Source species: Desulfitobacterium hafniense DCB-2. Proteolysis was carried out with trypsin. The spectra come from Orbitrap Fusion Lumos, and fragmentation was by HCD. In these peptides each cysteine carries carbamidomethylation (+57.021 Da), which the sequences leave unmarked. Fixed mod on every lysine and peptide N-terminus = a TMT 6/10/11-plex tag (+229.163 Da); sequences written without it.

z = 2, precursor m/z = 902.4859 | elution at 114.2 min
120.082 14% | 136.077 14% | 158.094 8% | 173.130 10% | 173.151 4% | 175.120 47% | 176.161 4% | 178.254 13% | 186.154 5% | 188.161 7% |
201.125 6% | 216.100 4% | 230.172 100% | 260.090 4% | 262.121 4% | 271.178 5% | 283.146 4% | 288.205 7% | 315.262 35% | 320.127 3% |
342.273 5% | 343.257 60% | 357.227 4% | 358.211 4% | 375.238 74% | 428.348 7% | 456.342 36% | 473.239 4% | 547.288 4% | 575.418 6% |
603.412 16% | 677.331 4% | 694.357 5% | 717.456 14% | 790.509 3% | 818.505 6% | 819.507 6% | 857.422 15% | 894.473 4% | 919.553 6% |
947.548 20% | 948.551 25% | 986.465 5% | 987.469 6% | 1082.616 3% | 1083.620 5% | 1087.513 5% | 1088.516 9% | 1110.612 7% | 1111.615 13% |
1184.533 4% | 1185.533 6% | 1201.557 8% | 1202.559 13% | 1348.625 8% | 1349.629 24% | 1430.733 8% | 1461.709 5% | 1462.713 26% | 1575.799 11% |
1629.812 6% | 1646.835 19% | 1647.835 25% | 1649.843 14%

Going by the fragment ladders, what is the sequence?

At charge 2+, a precursor m/z of 902.4859 gives a neutral mass of 1802.957 Da.

y ions in order from the C-terminus, measured from water plus a proton (19.018):
y1 175.120: +156.102 = R
y2 288.205: +113.085 = L/I
y3 375.238: +87.033 = S
y5 547.288: +172.050 = possibly D + G
y6 694.357: +147.069 = F
y7 857.422: +163.065 = Y
y8 986.465: +129.043 = E
y9 1087.513: +101.048 = T
y10 1201.557: +114.044 = N
y11 1348.625: +147.068 = F
y12 1461.709: +113.084 = L/I
Final y -> MH+: 342.26 = L/I with the terminal +229.16

b ions in order from the N-terminus, measured from a proton (1.007):
b1 343.257: +342.250 = L/I with the terminal +229.16
b2 456.342: +113.085 = L/I
b3 603.412: +147.070 = F
b4 717.456: +114.044 = N
b5 818.505: +101.049 = T
b6 947.548: +129.043 = E
b7 1110.612: +163.064 = Y

Sequence with mass gaps: LLFNTEYF[gap 172.050]SLR. Read L as L or I.

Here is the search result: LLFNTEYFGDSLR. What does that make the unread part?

172.050 = GD (calculated 172.048)
The peptide's calculated mass is 1802.941 Da.

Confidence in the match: very strong
Fragment assignments: {"120.082": "imm F", "136.077": "imm Y", "158.094": "y1-NH3", "173.130": "SL-CO internal", "175.120": "y1", "201.125": "SL internal", "216.100": "NT internal", "230.172": "cleaved tag", "260.090": "GDS internal", "262.121": "FN internal", "271.178": "y2-NH3", "288.205": "y2", "315.262": "a1", "320.127": "FGD internal", "343.257": "b1", "357.227": "y3-H2O", "358.211": "y3-NH3", "375.238": "y3", "428.348": "a2", "456.342": "b2", "473.239": "y4-NH3", "547.288": "y5", "575.418": "a3", "603.412": "b3", "677.331": "y6-NH3", "694.357": "y6", "717.456": "b4", "790.509": "a5", "818.505": "b5", "819.507": "b5 M+1", "857.422": "y7", "919.553": "a6", "947.548": "b6", "986.465": "y8", "987.469": "y8 M+1", "1082.616": "a7", "1087.513": "y9", "1110.612": "b7", "1184.533": "y10-NH3", "1185.533": "y10-NH3 M+1", "1201.557": "y10", "1348.625": "y11", "1461.709": "y12"}